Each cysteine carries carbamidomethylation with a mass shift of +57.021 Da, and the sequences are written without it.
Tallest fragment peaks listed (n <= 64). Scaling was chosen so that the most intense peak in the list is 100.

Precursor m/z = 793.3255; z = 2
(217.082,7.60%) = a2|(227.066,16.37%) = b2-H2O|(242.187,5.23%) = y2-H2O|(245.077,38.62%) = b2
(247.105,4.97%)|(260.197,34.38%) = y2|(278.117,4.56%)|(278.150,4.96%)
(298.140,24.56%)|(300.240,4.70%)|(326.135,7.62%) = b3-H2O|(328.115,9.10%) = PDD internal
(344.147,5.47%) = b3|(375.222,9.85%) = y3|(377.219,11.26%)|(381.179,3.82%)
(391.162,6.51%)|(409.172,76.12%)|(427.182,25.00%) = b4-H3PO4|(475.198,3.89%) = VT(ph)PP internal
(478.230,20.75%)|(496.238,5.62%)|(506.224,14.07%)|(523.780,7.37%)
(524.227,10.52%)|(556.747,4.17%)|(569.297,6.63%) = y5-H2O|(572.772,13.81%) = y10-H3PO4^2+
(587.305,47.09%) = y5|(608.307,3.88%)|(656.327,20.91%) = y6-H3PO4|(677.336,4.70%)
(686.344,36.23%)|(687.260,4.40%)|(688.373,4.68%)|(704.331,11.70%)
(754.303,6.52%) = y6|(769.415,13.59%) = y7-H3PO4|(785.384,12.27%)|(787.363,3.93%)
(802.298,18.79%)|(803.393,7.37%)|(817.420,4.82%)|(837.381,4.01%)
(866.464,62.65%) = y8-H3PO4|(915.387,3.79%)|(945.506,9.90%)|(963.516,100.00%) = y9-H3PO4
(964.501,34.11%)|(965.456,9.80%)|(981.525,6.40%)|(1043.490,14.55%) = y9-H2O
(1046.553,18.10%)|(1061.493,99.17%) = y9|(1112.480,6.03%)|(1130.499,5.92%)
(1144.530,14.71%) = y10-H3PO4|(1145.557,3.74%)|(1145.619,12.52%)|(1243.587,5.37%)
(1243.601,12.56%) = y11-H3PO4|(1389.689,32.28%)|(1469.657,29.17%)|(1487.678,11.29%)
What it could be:
  EDVT(ph)PPLS(ph)PDDLK | 0.99
Modifications: phosphorylation on T4 and phosphorylation on S8
Chemical formula: C62H102N14O30P2
Error: +0.2 ppm
Intensity explained: 53%
Bond coverage: 7 of 12
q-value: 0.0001
Protein match: Microtubule cross-linking factor 1 (MTCL1, Q9Y4B5)
Residues: 1414-1426
Protein's organism: Homo sapiens
Neutral mass: 1584.636 Da
Order not fixed by the main ion series: E1-D2, P5-L7, P9-D10, L12-K13

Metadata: Material from Homo sapiens was analysed. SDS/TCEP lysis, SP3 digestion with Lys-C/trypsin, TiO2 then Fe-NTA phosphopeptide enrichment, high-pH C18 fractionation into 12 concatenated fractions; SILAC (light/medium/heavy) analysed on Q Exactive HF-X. The digest was prepared with trypsin. Data were collected on Q Exactive HF-X. The software merged each recognised isotope cluster into one peak at charge 1.